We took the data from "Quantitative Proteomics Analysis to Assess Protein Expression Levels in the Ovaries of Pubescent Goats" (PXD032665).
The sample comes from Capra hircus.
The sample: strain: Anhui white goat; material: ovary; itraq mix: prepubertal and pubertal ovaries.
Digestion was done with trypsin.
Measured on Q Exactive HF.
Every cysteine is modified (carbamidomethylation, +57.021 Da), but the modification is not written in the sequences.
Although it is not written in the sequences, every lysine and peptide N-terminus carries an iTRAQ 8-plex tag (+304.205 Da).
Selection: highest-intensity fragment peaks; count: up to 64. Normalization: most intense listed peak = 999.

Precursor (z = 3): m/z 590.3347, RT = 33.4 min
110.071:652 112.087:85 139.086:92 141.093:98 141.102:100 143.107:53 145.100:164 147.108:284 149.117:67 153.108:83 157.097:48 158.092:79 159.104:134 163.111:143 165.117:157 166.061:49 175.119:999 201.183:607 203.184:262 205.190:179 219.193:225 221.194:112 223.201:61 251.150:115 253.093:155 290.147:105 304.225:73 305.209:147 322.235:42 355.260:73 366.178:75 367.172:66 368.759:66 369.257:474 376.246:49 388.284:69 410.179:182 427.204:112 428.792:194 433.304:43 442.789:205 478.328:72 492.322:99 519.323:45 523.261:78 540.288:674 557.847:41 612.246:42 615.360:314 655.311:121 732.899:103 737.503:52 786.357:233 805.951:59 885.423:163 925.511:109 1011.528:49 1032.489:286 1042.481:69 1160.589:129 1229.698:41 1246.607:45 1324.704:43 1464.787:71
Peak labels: 175.119 [y1+], 290.147 [y2+], 427.204 [y3+], 540.288 [y4+], 655.311 [y5+], 786.357 [y6+], 885.423 [y7+], 1032.489 [y8+], 737.503 [b1+], 369.257 [b1++], 442.789 [b2++], 492.322 [b3++], 557.847 [b4++], 1229.698 [b5+], 615.360 [b5++], 158.092 [y1-NH3+], 410.179 [y3-NH3+], 523.261 [y4-NH3+], 251.150 [internal IH], 253.093 [internal HD], 366.178 [internal DIH], 110.071 [immonium H], 112.087 [immonium R-NH3], 305.209 [cleaved tag]
Candidate sequences:
1. KFVMDIHDR 99%
Chemical formula: C65[13C]14H129N21[15N]2O20S | Calculated monoisotopic mass: 1767.9915 Da | Backbone bonds with an ion: 8 of 8 | Stretches of unproven order: none